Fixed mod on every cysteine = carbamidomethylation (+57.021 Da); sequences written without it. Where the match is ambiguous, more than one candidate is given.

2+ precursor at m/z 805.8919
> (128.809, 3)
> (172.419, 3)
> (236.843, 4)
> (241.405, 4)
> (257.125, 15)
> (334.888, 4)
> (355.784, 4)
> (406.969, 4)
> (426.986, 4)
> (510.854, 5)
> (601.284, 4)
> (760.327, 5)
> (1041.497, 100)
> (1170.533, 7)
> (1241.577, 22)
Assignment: AGGAIAEPALCPAPCR [high]
Modifications: only the fixed ones
Mass error: -0.8 ppm
Explained intensity: 79%
Bonds covered: 5 of 15
Protein match: Multiple epidermal growth factor-like domains protein 8 (LOC113506964, A0A7E5WZF8)
Location: 1021-1036
Identified fragments: y6 = 760.327 | y9 = 1041.497 | y10 = 1170.533 | y11 = 1241.577 | b4 = 257.125

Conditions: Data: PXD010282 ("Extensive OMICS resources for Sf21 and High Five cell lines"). The study covers Spodoptera frugiperda and Trichoplusia ni. Conditions of this sample: strain: High Five; material: cells; extract: tryptic peptides, high pH reversed-phase prefractionated; method: MaxQuant Andromeda peak list, HCD FTMS. Digestion protease: trypsin. Fragment peaks have been charge-reduced to 1+ wherever their charge could be determined.